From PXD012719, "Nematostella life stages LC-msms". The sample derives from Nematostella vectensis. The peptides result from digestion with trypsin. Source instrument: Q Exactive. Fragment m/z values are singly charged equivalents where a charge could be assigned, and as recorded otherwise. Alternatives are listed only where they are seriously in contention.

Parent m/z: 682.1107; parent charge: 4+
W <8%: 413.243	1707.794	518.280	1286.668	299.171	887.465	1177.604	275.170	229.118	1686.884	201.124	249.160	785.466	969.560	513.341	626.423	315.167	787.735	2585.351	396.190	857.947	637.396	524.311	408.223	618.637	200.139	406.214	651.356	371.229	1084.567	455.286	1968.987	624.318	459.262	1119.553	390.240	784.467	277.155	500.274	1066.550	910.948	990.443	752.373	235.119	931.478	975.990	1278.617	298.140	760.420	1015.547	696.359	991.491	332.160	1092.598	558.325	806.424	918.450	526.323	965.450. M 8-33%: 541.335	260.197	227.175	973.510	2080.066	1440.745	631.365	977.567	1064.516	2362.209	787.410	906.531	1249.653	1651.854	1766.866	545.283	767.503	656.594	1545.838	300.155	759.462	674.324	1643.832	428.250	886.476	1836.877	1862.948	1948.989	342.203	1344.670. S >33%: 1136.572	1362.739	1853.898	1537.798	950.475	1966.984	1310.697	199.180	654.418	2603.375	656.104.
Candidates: {"KADLLIISDNPH(cam)QMDAFKLEEIK": "low", "KADLLIISDNPHQM(cam)DAFKLEEIK": "very low"}
Peak annotations for the leading candidate: {"b2": 200.139, "y2": 260.197, "b3-NH3": 298.140, "ADL internal": 300.155, "b3": 315.167, "DLL internal": 342.203, "y3-H2O": 371.229, "b4": 428.250, "DLLI internal": 455.286, "y4-H2O": 500.274, "a5": 513.341, "y4": 518.280, "b5-NH3": 524.311, "b5": 541.335, "b14+++": 545.283, "a6": 626.423, "y5": 631.365, "b6-NH3": 637.396, "b6": 654.418, "y6": 759.462, "b7": 767.503, "y7": 906.531, "b9": 969.560, "y8": 977.567, "y9": 1092.598, "y15-H2O": 1853.898, "b17": 1966.984}